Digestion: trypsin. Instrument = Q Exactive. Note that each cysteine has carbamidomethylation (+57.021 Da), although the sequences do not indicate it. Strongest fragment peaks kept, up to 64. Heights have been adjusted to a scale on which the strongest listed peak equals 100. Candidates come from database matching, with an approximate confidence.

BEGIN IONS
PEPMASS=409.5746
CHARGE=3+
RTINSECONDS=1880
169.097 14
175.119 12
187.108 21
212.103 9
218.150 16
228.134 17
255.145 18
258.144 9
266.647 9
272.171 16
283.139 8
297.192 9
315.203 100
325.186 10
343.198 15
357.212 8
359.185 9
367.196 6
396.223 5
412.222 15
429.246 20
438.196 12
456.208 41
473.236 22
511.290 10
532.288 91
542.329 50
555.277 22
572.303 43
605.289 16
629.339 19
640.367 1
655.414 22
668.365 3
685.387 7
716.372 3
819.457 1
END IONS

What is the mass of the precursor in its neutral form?
M = (m/z − 1.00728) × 3 = 1225.702 Da.

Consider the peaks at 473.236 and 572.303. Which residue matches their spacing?
Gap: 99.067 | Match: valine (V) | Residue mass: 99.068

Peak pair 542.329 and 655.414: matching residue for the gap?
The gap is 113.085, which matches leucine or isoleucine (L/I), residue mass 113.084.

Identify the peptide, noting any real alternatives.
{"KETNVLLNPAK": 0.99}

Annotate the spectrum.
169.10 (int. PA); 212.10 (int. NP); 218.15 (y2); 228.13 (int. LN); 258.14 (b2); 283.14 (int. NPA); 297.19 (y3-H2O); 315.20 (y3); 325.19 (int. LNP); 343.20 (b6++); 396.22 (int. LNPA); 412.22 (y4-NH3); 429.25 (y4); 456.21 (b4-NH3); 473.24 (b4); 532.29 (b10-NH3++); 542.33 (y5); 555.28 (b5-NH3); 572.30 (b5); 655.41 (y6); 668.37 (b6-NH3); 685.39 (b6)

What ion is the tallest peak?
The annotation at m/z 315.203 is y3, which stands for the last 3 residues (PAK), charge 1+.